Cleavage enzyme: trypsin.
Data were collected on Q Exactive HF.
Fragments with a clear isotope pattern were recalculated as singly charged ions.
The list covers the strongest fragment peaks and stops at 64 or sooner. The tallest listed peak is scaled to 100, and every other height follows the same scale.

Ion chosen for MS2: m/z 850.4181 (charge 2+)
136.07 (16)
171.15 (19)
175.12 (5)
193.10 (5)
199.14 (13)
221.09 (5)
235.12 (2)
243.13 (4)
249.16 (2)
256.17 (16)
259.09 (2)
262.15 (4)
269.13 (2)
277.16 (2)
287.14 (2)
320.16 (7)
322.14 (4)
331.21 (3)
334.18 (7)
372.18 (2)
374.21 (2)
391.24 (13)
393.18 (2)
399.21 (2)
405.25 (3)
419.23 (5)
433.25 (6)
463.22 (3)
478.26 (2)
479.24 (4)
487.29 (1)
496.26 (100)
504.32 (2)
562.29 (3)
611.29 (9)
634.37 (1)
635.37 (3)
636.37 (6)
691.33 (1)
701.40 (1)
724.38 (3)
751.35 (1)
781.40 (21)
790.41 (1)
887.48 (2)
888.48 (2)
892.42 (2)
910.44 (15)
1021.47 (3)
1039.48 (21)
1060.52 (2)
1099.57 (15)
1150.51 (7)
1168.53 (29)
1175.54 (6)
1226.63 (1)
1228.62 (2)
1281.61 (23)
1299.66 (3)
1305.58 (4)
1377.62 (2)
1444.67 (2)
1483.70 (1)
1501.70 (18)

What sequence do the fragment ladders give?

With a charge of 2+, the precursor at m/z 850.4181 amounts to 1698.822 Da as a neutral molecule.

Beginning at water plus a proton (19.018), read the y ions from the C-terminus:
y1 175.12: +156.10 = R
y2 262.15: +87.03 = S
y3 399.21: +137.06 = H
y4 496.26: +97.05 = P
y5 611.29: +115.03 = D
y6 724.38: +113.09 = L/I
y7 781.40: +57.02 = G
y8 910.44: +129.04 = E
y9 1039.48: +129.04 = E
y10 1168.53: +129.05 = E
y11 1281.61: +113.08 = L/I
y12 1444.67: +163.06 = Y
y13 1501.70: +57.03 = G
Whole peptide (MH+) minus the last y ion: 198.13 = a mass that would fit V + V

Series: b; read from: N-terminus; start: a proton (1.007):
b2 199.14: +198.13 = a mass that would fit V + V
b3 256.17: +57.03 = G
b4 419.23: +163.06 = Y
b? 790.41: +371.18 = residues left unassigned

These singly charged ions give only part of the sequence: [gap 198.13]GYLEEEGLDPHSR. Leu and Ile weigh the same, so both are written L.

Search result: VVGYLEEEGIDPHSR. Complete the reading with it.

Gap 198.13 -> VV (198.137)
Its calculated mass is 1698.821 Da, and the precursor gives 1698.822.

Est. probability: 0.99
Marked peaks:
| m/z | ion |
|---|---|
| 175.12 | y1 |
| 262.15 | y2 |
| 399.21 | y3 |
| 496.26 | y4 |
| 611.29 | y5 |
| 724.38 | y6 |
| 781.40 | y7 |
| 910.44 | y8 |
| 1039.48 | y9 |
| 1168.53 | y10 |
| 1281.61 | y11 |
| 1444.67 | y12 |
| 1501.70 | y13 |
| 751.35 | y13²⁺ |
| 199.14 | b2 |
| 256.17 | b3 |
| 419.23 | b4 |
| 790.41 | b7 |
| 478.26 | y4-H2O |
| 479.24 | y4-NH3 |
| 892.42 | y8-H2O |
| 1021.47 | y9-H2O |
| 1150.51 | y10-H2O |
| 171.15 | a2 |
| 391.24 | a4 |
| 193.10 | int GY-CO |
| 221.09 | int GY |
| 243.13 | int LE |
| 249.16 | int YL-CO |
| 259.09 | int EE |
| 277.16 | int YL |
| 320.16 | int VGY |
| 334.18 | int GYL |
| 372.18 | int LEE |
| 433.25 | int VGYL |
| 463.22 | int GYLE |
| 136.07 | imm Y |